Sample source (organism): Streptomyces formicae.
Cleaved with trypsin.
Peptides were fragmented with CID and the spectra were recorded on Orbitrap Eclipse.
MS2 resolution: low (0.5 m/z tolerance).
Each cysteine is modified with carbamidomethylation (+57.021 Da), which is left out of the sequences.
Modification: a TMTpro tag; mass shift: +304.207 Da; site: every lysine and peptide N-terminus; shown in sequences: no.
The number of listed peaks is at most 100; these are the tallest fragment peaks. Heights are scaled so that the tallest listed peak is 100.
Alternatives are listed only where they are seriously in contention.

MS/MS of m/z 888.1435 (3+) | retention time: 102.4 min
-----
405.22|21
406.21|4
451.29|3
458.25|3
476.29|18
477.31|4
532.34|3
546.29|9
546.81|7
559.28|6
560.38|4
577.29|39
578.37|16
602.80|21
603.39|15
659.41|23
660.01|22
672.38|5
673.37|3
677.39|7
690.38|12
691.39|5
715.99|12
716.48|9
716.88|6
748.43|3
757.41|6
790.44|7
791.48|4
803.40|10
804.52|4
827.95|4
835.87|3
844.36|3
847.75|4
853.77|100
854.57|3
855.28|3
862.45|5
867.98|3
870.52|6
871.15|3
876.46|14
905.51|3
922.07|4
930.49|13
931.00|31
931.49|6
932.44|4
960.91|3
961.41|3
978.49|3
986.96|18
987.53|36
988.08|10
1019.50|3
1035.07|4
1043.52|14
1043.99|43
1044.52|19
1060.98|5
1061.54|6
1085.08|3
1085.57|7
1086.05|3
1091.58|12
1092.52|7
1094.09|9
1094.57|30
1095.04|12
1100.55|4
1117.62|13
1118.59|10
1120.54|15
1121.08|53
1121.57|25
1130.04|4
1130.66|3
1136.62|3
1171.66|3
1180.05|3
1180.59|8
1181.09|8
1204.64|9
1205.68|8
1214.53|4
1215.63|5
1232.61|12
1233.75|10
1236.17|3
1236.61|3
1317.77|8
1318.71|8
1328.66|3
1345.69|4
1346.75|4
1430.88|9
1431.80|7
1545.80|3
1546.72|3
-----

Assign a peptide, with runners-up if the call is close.
DSAVIDGEILLDGQELLTATER (very strong)

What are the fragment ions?
- y3, 405.22
- y3 iso1, 406.21
- y4-H2O, 458.25
- y4, 476.29
- y4 iso1, 477.31
- b8++, 546.29
- y5, 577.29
- b4-H2O, 659.41
- y6-H2O, 672.38
- b4, 677.39
- y6, 690.38
- y6 iso1, 691.39
- b11++, 715.99
- b5, 790.44
- b5 iso1, 791.48
- y7, 803.40
- y7 iso1, 804.52
- b6, 905.51
- b15++, 930.49
- b16++, 986.96
- b17++, 1043.99
- b8, 1091.58
- b8 iso1, 1092.52
- b18++, 1094.57
- y10-NH3, 1100.55
- y10, 1117.62
- y10 iso1, 1118.59
- b19-H2O++, 1120.54
- b9, 1204.64
- b9 iso1, 1205.68
- y11-NH3, 1215.63
- y11, 1232.61
- y11 iso1, 1233.75
- b10, 1317.77
- b10 iso1, 1318.71
- y12, 1345.69
- y12 iso1, 1346.75
- b11, 1430.88
- b11 iso1, 1431.80
- b12, 1545.80
- b12 iso1, 1546.72

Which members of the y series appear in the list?
y3, y4, y5, y6, y7, y10, y11 and y12.

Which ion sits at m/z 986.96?
m/z 986.96 = b16++; the first 16 residues (DSAVIDGEILLDGQEL), charge 2+.